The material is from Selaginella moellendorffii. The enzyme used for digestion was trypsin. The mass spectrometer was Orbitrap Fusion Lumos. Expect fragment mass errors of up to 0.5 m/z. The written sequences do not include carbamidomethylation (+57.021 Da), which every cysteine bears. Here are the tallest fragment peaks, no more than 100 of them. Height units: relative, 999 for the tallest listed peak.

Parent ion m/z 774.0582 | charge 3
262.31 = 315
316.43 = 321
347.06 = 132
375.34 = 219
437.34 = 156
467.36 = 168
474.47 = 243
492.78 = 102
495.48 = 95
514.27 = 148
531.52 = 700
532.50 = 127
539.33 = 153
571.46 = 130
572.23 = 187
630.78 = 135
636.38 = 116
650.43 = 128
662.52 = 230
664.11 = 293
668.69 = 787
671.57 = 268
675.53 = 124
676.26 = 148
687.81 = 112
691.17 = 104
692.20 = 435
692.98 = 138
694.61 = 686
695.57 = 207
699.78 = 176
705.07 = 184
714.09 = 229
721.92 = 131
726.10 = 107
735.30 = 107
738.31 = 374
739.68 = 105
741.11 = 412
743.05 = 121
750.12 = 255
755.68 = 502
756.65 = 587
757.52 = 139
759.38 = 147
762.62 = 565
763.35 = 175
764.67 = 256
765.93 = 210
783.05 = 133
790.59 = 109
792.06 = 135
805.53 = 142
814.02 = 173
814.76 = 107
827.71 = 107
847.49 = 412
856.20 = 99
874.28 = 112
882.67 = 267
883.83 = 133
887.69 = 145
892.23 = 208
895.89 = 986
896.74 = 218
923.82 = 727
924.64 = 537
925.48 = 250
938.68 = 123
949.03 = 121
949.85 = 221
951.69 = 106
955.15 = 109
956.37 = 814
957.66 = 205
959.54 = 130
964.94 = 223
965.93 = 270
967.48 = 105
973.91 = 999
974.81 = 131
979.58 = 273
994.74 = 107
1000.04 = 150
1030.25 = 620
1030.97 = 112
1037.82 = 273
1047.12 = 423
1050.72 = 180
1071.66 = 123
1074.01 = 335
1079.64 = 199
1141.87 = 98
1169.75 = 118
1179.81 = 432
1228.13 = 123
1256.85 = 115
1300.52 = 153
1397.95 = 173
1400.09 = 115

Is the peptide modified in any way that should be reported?
No, none.

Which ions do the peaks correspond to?
mz,ion
262.31,y_2
375.34,y_3
474.47,y_4
531.52,y_5
694.61,y_6
923.82,y_8
994.74,y_9
1141.87,y_10
571.46,y_10++
671.57,y_12++
792.06,y_14++
856.20,y_15++
539.33,b_4
738.31,b_6
979.58,b_8
1050.72,b_9
1179.81,b_10
664.11,b_11++
1397.95,b_12
699.78,b_12++
750.12,b_13++
814.02,b_14++
895.89,b_15++
973.91,b_17++
1030.25,b_18++
1074.01,b_19++
741.11,b_13-H2O++
532.50,y_5 M+1
695.57,y_6 M+1
924.64,y_8 M+1

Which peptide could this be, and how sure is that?
#1 DLYFAQQLAEFATQYGVISR	confident

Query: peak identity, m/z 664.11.
mz=664.11; ion=b_11++; description=the first 11 residues (DLYFAQQLAEF), charge 2+

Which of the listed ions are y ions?
y2, y3, y4, y5, y6, y8, y9, y10, y12, y14 and y15.

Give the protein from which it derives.
NAD(P)-binding domain-containing protein (SELMODRAFT_57383, D8RR91), residues 38 to 57; number of other genes with the same peptide: 1.

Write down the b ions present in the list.
b4, b6, b8, b9, b10, b11, b12, b13, b14, b15, b17, b18 and b19.